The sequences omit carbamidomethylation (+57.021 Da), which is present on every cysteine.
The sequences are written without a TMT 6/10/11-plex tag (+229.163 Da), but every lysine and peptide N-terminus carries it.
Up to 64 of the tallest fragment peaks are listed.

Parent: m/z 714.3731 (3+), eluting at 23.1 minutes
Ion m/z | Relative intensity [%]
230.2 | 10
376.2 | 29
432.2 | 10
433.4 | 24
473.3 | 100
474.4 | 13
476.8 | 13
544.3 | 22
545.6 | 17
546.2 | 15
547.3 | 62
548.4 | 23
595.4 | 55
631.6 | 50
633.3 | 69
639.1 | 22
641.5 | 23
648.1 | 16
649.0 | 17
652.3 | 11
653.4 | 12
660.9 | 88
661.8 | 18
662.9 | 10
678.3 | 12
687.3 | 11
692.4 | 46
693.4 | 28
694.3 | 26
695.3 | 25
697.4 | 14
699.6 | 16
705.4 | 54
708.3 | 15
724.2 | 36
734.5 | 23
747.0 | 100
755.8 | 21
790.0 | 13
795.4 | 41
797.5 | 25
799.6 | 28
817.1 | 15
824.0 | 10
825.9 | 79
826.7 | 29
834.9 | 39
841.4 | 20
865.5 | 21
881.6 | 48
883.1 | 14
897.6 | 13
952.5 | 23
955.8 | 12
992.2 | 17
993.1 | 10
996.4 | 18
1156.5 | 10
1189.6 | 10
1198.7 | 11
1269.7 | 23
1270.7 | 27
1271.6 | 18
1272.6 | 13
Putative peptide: ASEW(+31.99)VQQVSGLM(+15.99)DGK
Confidence in the match: 0.35
Precursor neutral mass: 2140.097 Da
Marked peaks: 376.2 -> y1 | 433.4 -> y2 | 865.5 -> y6 | 952.5 -> y7 | 476.8 -> y7(2+) | 546.2 -> b7(2+) | 1189.6 -> b8 | 595.4 -> b8(2+) | 639.1 -> b9(2+) | 724.2 -> b11(2+) | 797.5 -> b12(2+) | 678.3 -> y4-17

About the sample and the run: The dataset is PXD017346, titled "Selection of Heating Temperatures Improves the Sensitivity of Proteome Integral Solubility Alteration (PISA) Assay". Sample source (organism): Homo sapiens. Conditions of this sample: material: cell line lysate. Proteolysis: trypsin. Precursors were fragmented using CID; instrument: Orbitrap Fusion. Fragment tolerance: 0.5 m/z.